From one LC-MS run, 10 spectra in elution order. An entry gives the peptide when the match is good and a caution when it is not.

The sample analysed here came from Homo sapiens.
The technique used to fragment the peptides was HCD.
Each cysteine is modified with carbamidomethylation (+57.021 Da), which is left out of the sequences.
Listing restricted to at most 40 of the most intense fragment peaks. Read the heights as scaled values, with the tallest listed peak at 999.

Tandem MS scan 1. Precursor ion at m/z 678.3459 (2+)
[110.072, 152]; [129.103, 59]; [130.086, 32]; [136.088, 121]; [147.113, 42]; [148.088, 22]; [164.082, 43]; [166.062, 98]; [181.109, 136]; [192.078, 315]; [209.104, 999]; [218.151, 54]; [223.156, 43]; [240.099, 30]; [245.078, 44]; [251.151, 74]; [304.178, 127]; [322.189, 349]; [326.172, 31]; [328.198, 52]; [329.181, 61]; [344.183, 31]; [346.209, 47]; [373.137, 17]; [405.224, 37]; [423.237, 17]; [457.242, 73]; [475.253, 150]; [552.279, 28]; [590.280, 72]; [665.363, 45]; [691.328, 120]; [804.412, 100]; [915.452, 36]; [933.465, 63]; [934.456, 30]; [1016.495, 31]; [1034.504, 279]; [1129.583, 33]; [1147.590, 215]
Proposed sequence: AHLTELTDEQAK, confident, 99%
Bond coverage: 10 of 11 | Protein's organism: Homo sapiens
Matched peaks: 110.072 [imm(H)], 129.103 [y1-18], 130.086 [y1-17], 147.113 [y1], 181.109 [a2], 209.104 [b2], 218.151 [y2], 223.156 [internal HL-28], 245.078 [internal DE], 251.151 [internal HL], 304.178 [b3-18], 322.189 [b3], 326.172 [internal LTE-18], 328.198 [y3-18], 329.181 [y3-17], 344.183 [internal LTE], 346.209 [y3], 373.137 [internal DEQ], 405.224 [b4-18], 423.237 [b4], 457.242 [y4-18], 475.253 [y4], 552.279 [b5], 590.280 [y5], 665.363 [b6], 691.328 [y6], 804.412 [y7], 915.452 [y8-18], 1016.495 [y9-18], 1034.504 [y9], 1129.583 [y10-18], 1147.590 [y10]

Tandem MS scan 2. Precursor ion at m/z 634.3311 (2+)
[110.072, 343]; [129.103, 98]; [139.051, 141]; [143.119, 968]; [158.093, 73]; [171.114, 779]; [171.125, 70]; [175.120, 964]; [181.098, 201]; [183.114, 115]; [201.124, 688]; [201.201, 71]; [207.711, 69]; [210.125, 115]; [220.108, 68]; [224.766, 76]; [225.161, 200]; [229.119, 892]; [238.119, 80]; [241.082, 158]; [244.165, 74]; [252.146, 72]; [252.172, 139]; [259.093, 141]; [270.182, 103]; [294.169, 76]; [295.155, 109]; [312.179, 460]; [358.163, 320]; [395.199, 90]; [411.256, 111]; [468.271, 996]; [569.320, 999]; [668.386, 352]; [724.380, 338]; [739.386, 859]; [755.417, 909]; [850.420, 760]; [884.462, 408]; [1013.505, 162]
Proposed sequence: (+42.01)-IVEESVTGVHR, fairly confident, 90%
Bond coverage: 8 of 10
Matched peaks: 110.072 [imm(H)], 158.093 [y1-17], 175.120 [y1], 183.114 [internal VT-18], 201.124 [internal VT], 229.119 [internal VE], 241.082 [internal EE-18], 259.093 [internal EE], 294.169 [y2-18], 295.155 [y2-17], 312.179 [y2], 358.163 [internal VEE], 468.271 [y4], 569.320 [y5], 668.386 [y6], 755.417 [y7], 884.462 [y8], 1013.505 [y9]

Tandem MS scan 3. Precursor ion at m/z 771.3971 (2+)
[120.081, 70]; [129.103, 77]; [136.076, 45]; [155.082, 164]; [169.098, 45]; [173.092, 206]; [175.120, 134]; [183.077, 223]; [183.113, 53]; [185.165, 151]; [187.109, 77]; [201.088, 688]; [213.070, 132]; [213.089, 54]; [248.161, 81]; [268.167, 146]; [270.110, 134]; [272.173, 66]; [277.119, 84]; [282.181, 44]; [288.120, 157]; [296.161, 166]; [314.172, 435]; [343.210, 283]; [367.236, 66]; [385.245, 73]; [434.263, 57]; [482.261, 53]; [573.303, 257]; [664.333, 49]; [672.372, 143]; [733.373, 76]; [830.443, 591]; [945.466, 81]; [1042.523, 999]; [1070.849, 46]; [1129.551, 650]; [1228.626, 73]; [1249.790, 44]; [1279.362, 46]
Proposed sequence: EALVSPDGTVTEAPR, confident, 99%
Bond coverage: 11 of 14 | Protein's organism: Homo sapiens
Matched peaks: 169.098 [internal AP], 173.092 [a2], 175.120 [y1], 183.077 [b2-18], 187.109 [internal VS], 201.088 [b2], 213.089 [internal PD], 270.110 [internal PDG], 272.173 [y2], 296.161 [b3-18], 314.172 [b3], 343.210 [y3], 482.261 [b5-18], 573.303 [y5], 672.372 [y6], 830.443 [y8], 945.466 [y9], 1042.523 [y10], 1129.551 [y11], 1228.626 [y12]

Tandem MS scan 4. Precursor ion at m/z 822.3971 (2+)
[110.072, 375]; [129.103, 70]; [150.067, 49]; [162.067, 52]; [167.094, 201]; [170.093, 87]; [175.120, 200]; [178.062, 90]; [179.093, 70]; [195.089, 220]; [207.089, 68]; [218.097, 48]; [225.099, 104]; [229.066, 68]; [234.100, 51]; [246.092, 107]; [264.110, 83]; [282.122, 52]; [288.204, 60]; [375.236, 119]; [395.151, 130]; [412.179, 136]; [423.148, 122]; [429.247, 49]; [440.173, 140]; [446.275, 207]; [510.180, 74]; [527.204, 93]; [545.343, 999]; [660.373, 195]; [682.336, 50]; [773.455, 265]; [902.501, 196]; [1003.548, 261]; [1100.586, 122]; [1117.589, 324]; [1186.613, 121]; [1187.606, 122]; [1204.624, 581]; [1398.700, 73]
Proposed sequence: NMGHSNTEIDVASLR, confident, 99%
Bond coverage: 12 of 14 | Protein's organism: Homo sapiens
Matched peaks: 110.072 [imm(H)], 167.094 [internal GH-28], 175.120 [y1], 195.089 [internal GH], 207.089 [internal HS-18], 218.097 [a2], 225.099 [internal HS], 229.066 [b2-17], 246.092 [b2], 264.110 [internal GHS-18], 282.122 [internal GHS], 288.204 [y2], 375.236 [y3], 412.179 [a4], 423.148 [b4-17], 429.247 [y4-17], 440.173 [b4], 446.275 [y4], 510.180 [b5-17], 527.204 [b5], 545.343 [y5], 660.373 [y6], 773.455 [y7], 902.501 [y8], 1003.548 [y9], 1117.589 [y10], 1186.613 [y11-18], 1187.606 [y11-17], 1204.624 [y11], 1398.700 [y13]

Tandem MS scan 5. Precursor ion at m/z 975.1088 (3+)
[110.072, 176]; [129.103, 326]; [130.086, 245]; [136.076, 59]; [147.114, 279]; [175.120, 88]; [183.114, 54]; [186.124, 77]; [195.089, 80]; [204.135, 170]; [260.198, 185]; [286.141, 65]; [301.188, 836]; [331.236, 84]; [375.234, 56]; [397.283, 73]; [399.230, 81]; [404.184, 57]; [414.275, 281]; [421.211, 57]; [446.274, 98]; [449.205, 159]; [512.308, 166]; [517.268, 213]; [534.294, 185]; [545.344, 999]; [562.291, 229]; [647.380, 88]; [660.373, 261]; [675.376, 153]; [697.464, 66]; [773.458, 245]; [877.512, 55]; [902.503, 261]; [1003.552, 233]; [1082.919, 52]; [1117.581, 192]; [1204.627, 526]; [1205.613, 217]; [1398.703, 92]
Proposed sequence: DRMKNSCIVCNM(+15.99)GHSNTEIDVASLR, tentative, 45% or DRM(+15.99)KNSCIVCNMGHSNTEIDVASLR, tentative, 45%
These differ only in where the modification sits.
Protein's organism: Homo sapiens
Matched peaks for the first candidate: 110.072 [imm(H)], 175.120 [y1], 195.089 [internal GH], 286.141 [internal DVA], 375.234 [y3], 446.274 [y4], 545.344 [y5], 660.373 [y6], 773.458 [y7], 902.503 [y8], 1003.552 [y9], 1117.581 [y10], 1204.627 [y11], 1398.703 [y13]

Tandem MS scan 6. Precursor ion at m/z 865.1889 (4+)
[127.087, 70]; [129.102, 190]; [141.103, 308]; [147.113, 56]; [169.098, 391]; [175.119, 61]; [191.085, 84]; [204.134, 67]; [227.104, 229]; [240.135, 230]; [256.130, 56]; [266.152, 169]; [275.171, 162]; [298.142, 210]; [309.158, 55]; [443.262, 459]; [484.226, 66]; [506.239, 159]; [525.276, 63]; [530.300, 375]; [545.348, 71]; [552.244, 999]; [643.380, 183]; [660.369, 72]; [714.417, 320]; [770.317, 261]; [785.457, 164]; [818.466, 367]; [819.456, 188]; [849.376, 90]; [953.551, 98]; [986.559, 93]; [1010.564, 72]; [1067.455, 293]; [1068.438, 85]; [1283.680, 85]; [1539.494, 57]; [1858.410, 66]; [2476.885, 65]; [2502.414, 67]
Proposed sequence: M(+15.99)APPAGGGDPEAPAPAAERPPVPGPGSGPAAALSPAAGK, fairly confident, 90%
Bond coverage: 13 of 38 | Protein's organism: Homo sapiens
Matched peaks: 129.102 [y1-18], 147.113 [y1], 191.085 [a2], 204.134 [y2], 240.135 [internal APA], 256.130 [internal SPA], 266.152 [internal APP], 275.171 [y3], 298.142 [internal PEA], 309.158 [internal PGPG], 443.262 [y5], 484.226 [b5], 530.300 [y6], 643.380 [y7], 714.417 [y8], 770.317 [b9], 785.457 [y9], 953.551 [y11], 1010.564 [y12], 1067.455 [b12]

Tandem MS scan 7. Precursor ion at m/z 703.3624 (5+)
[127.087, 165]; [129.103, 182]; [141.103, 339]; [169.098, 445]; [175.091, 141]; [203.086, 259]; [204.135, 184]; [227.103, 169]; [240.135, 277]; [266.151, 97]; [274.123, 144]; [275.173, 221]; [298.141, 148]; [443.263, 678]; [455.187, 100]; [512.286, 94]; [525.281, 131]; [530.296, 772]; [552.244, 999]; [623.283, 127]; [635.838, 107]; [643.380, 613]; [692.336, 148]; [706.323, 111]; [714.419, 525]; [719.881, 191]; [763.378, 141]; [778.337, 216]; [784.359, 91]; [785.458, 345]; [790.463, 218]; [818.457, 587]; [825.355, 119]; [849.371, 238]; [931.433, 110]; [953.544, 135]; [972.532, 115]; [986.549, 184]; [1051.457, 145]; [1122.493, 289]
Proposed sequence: AMAPPAGGGDPEAPAPAAERPPVPGPGSGPAAALSPAAGK, fairly confident, 90%
Bond coverage: 13 of 39 | Protein's organism: Homo sapiens
Matched peaks: 129.103 [y1-18], 141.103 [internal AP-28], 169.098 [internal AP], 175.091 [a2], 203.086 [b2], 204.135 [y2], 227.103 [internal PE], 240.135 [internal APA], 266.151 [internal APP], 274.123 [b3], 275.173 [y3], 298.141 [internal PEA], 443.263 [y5], 512.286 [y6-18], 525.281 [internal PAAER], 530.296 [y6], 643.380 [y7], 714.419 [y8], 785.458 [y9], 825.355 [b10], 953.544 [y11], 1051.457 [b12], 1122.493 [b13]

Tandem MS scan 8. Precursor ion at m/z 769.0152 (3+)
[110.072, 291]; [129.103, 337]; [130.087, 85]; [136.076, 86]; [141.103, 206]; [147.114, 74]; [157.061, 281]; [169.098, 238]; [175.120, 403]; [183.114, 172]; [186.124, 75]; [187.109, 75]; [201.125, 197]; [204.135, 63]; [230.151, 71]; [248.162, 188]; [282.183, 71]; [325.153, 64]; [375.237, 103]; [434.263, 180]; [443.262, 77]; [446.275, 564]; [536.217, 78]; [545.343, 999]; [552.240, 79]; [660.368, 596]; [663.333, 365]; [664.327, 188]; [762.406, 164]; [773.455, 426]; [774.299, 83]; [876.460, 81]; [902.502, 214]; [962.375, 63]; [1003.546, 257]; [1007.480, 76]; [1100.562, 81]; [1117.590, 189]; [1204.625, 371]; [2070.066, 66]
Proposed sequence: (+42.01)-SCIVCNMGHSNTEIDVASLR, fairly confident, 90%
Bond coverage: 10 of 19 | Protein's organism: Homo sapiens
Matched peaks: 110.072 [imm(H)], 175.120 [y1], 183.114 [internal SL-18], 201.125 [internal SL], 375.237 [y3], 446.275 [y4], 545.343 [y5], 660.368 [y6], 773.455 [y7], 902.502 [y8], 1003.546 [y9], 1100.562 [y10-17], 1117.590 [y10], 1204.625 [y11]

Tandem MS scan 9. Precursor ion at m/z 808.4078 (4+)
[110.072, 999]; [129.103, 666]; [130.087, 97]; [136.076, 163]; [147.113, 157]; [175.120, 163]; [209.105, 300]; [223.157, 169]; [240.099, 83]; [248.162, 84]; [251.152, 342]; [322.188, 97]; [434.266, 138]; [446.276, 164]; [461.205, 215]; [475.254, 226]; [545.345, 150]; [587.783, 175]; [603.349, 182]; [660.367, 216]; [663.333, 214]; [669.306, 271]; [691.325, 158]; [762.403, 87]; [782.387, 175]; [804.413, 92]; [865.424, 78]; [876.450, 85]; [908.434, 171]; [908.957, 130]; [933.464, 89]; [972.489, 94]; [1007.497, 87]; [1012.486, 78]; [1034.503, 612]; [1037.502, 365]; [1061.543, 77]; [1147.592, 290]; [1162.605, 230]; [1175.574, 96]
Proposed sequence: KKMDEYVASLHLPTFDAHLTELTDEQAK, fairly confident, 90%
Bond coverage: 9 of 27 | Protein's organism: Homo sapiens
Matched peaks: 110.072 [imm(H)], 129.103 [b2^2+], 130.087 [y1-17], 136.076 [imm(Y)], 147.113 [y1], 209.105 [internal AH], 223.157 [internal LH-28], 251.152 [internal LH], 322.188 [internal AHL], 461.205 [internal PTFD], 475.254 [y4], 669.306 [internal PTFDAH], 691.325 [y6], 804.413 [y7], 908.434 [y16^2+], 933.464 [y8], 1034.503 [y9], 1147.592 [y10]

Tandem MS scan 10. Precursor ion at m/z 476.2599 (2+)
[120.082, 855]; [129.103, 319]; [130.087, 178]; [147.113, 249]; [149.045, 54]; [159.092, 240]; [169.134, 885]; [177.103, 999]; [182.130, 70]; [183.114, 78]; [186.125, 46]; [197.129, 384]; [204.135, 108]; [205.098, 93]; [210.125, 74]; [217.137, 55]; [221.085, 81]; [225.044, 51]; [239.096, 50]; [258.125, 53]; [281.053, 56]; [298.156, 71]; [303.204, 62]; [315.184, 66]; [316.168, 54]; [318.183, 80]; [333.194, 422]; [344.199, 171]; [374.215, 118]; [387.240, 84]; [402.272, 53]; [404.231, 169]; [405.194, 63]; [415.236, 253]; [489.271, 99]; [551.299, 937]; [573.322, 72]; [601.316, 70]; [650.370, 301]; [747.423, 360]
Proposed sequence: GFPVFAWK, confident, 99%
Bond coverage: 6 of 7 | Protein's organism: Homo sapiens
Matched peaks: 120.082 [imm(F)], 129.103 [y1-18], 130.087 [y1-17], 147.113 [y1], 159.092 [imm(W)], 169.134 [internal PV-28], 177.103 [a2], 197.129 [internal PV], 205.098 [b2], 258.125 [internal AW], 315.184 [y2-18], 316.168 [y2-17], 318.183 [internal VFA], 333.194 [y2], 344.199 [internal FPV], 374.215 [y6^2+], 404.231 [y3], 405.194 [internal FAW], 415.236 [internal PVFA], 551.299 [y4], 601.316 [b6-18], 650.370 [y5], 747.423 [y6]